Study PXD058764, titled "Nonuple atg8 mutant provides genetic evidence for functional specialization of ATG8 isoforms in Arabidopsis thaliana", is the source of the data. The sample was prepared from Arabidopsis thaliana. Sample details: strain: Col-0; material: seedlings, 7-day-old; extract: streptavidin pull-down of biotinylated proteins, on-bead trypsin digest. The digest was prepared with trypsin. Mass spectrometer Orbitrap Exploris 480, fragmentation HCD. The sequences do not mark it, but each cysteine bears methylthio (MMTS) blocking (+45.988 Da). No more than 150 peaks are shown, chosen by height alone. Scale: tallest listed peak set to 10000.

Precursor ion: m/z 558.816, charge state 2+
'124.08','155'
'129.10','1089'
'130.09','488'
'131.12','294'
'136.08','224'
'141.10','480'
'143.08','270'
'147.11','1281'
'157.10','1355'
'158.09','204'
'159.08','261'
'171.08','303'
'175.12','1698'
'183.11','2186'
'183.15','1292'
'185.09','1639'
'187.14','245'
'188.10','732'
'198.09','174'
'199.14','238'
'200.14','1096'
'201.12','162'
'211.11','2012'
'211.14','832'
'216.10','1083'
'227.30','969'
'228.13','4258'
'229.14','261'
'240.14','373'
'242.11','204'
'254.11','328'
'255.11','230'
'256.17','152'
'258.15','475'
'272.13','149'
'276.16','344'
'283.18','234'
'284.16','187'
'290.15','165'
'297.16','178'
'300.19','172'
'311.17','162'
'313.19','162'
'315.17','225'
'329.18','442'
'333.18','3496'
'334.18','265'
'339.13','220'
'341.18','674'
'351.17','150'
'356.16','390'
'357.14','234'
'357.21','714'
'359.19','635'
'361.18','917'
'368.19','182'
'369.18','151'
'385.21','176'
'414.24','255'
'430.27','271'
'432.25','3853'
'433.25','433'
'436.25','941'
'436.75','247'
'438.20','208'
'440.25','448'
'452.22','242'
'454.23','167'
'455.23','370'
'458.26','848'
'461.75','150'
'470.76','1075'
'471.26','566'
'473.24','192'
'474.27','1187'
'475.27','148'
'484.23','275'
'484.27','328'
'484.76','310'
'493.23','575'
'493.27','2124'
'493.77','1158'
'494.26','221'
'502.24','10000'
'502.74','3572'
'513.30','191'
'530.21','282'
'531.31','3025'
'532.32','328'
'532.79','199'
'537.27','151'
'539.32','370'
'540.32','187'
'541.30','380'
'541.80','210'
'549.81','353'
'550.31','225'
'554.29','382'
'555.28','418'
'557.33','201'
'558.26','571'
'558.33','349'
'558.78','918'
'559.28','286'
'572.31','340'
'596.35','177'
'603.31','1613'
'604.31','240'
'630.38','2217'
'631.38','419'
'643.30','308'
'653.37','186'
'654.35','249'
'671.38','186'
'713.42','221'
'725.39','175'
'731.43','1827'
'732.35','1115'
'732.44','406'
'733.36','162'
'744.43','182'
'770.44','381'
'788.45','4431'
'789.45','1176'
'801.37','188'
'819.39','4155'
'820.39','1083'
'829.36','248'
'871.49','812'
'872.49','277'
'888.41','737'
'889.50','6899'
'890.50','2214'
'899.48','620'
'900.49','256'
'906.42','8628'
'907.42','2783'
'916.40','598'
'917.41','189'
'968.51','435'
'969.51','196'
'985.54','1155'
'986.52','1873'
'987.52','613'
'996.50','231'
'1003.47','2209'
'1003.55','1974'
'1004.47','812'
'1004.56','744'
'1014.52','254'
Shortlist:
1) INTGTVVVGEK	0.99
Calculated mass: 1115.6186 Da
Share of listed intensity explained: 47%
Bond coverage: 9 of 10
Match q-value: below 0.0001
Precursor neutral mass: 1115.617 Da
Fragment assignments: 129.10 = y1-H2O, 130.09 = y1-NH3, 147.11 = y1, 157.10 = int VG, 159.08 = int TG, 183.11 = int TV-H2O, 188.10 = int NT-CO, 198.09 = int NT-H2O, 199.14 = int VV, 200.14 = a2, 201.12 = int TV, 211.11 = b2-NH3, 216.10 = int NT, 228.13 = b2, 229.14 = b2 iso1, 256.17 = int VVG, 258.15 = y2-H2O, 276.16 = y2, 300.19 = int TVV, 311.17 = b3-H2O, 315.17 = y3-H2O, 329.18 = b3, 333.18 = y3, 334.18 = y3 iso1, 357.21 = y7-H2O++, 359.19 = int TGTV, 368.19 = b4-H2O, 369.18 = b4-NH3, 385.21 = int VVGE, 414.24 = y4-H2O, 432.25 = y4, 433.25 = y4 iso1, 436.25 = y9-H2O++, 436.75 = y9-H2O++ iso1, 493.27 = y10-H2O++, 493.77 = y10-H2O++ iso1, 513.30 = y5-H2O, 531.31 = y5, 532.32 = y5 iso1, 549.81 = precursor-H2O++, 550.31 = precursor-NH3++, 630.38 = y6, 631.38 = y6 iso1, 713.42 = y7-H2O, 731.43 = y7, 732.44 = y7 iso1, 770.44 = y8-H2O, 788.45 = y8, 789.45 = y8 iso1, 871.49 = y9-H2O, 872.49 = y9-H2O iso1, 889.50 = y9, 890.50 = y9 iso1, 985.54 = y10-H2O, 986.52 = y10-NH3, 987.52 = y10-NH3 iso1